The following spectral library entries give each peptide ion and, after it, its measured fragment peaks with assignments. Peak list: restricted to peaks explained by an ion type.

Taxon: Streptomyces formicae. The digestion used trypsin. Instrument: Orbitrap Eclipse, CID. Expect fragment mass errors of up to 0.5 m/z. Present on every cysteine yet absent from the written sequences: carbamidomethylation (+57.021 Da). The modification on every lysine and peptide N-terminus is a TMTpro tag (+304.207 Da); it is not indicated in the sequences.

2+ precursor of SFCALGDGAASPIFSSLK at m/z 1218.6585
(392.26 3) b1
(451.31 17) y1
(539.36 5) b2
(564.40 6) y2
(651.39 10) y3
(671.33 3) a3
(699.37 11) b3
(738.50 23) y4
(742.34 4) a4
(770.34 20) b4
(855.49 5) a5
(883.41 35) b5
(884.27 7) b5 M+1
(885.54 30) y5
(886.54 8) y5 M+1
(940.46 9) b6
(941.48 3) b6 M+1
(1055.46 100) b7
(1077.66 5) y7-H2O
(1095.64 78) y7
(1096.65 23) y7 M+1
(1112.51 12) b8
(1155.54 4) a9
(1182.69 46) y8
(1183.58 55) b9
(1184.49 11) b9 M+1
(1253.76 26) y9
(1254.61 46) b10
(1255.60 12) b10 M+1
(1323.64 22) b11-H2O
(1341.64 60) b11
(1342.65 17) b11 M+1
(1363.74 5) y11-H2O
(1381.78 86) y11
(1496.74 11) y12
(1551.73 26) b13
(1552.76 11) b13 M+1
(1553.82 43) y13
(1554.83 17) y13 M+1
(1666.83 13) y14
(1667.86 8) y14 M+1
(1698.80 16) b14
(1699.79 6) b14 M+1
(1737.88 8) y15
(1785.84 8) b15
(1786.84 4) b15 M+1
(1854.90 4) b16-H2O
(1897.93 7) y16
(1899.08 4) y16 M+1
(1967.92 6) b17-H2O
(1968.90 4) b17-H2O M+1
(1985.91 12) b17
(1986.89 5) b17 M+1
ID confidence: secure

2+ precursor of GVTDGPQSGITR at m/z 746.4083
(362.34 2) b1
(433.37 2) a2
(461.26 6) b2
(533.30 3) y5
(562.22 4) b3
(677.40 90) b4
(734.40 9) b5
(737.40 17) parent-H2O++
(758.38 4) y7
(815.41 100) y8
(816.43 19) y8 M+1
(930.41 5) y9
(959.57 3) b7
(1031.46 9) y10
(1130.56 2) y11
(1216.63 3) b10
(1317.63 4) b11
ID confidence: secure

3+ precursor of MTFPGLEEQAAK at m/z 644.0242
(451.33 51) y1
(452.26 7) y1 M+1
(476.25 3) b6++
(522.38 56) y2
(523.37 8) y2 M+1
(593.34 21) y3
(594.36 4) y3 M+1
(605.30 8) b8++
(669.35 7) b9++
(684.46 22) b3
(685.34 6) b3 M+1
(704.48 9) y4-NH3
(704.87 100) b10++
(721.39 3) y4
(740.55 59) b11++
(763.45 4) b4-H2O
(951.62 4) b6
(1080.56 8) b7
(1081.56 3) b7 M+1
(1209.56 3) b8
ID confidence: secure

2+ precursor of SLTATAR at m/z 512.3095
(175.10 17) y1
(229.05 7) y2-NH3
(330.17 13) y3-NH3
(392.22 7) b1
(477.20 43) a2
(503.35 100) parent-H2O++
(505.30 8) b2
(606.32 12) b3
(632.47 8) y6
(677.37 22) b4
(760.36 8) b5-H2O
(778.43 20) b5
(831.46 17) b6-H2O
(849.47 33) b6
ID confidence: secure